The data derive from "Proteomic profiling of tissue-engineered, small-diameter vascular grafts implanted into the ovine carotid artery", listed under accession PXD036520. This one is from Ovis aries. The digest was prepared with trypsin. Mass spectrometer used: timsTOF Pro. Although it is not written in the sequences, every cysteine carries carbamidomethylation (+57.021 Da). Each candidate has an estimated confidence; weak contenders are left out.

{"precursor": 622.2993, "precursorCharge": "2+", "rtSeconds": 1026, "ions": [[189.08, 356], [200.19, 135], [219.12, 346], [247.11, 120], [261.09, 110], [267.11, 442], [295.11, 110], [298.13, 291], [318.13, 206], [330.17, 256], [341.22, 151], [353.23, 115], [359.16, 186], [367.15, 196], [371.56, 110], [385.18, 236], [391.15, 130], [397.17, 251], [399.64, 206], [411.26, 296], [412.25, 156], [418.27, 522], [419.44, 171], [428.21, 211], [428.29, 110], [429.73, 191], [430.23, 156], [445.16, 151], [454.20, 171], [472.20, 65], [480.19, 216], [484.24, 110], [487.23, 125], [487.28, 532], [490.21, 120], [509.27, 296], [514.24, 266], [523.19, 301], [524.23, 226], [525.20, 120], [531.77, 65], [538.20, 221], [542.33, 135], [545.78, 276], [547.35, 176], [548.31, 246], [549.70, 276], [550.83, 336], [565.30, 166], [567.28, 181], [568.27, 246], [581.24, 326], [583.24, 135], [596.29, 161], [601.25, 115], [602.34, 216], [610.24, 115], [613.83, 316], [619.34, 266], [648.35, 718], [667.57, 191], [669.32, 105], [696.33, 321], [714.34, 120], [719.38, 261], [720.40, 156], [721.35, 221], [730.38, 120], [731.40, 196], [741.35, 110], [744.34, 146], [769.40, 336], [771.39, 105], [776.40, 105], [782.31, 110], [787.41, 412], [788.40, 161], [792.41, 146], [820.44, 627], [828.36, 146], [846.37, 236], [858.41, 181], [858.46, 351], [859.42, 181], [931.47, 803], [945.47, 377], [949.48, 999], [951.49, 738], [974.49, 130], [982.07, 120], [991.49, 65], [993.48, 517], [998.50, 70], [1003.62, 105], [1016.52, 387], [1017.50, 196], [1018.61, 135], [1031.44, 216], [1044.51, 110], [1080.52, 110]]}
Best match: YMETATESLAK (prob. 0.99)
Formula: C53H86N12O20S
Mass error: +3.1 ppm
Explained intensity: 21%
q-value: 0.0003
Protein match: Cystatin fetuin-B-type domain-containing protein (JEQ12_001512, A0A6P3E512)
Taxon: Ovis aries
Precursor neutral mass: 1242.584 Da
Fragment ions: 267.11 a2 | 295.11 b2 | 418.27 y4 | 525.20 b4 | 531.77 y10-H2O++ | 648.35 y6 | 719.38 y7 | 820.44 y8 | 931.47 y9-H2O | 949.48 y9 | 1080.52 y10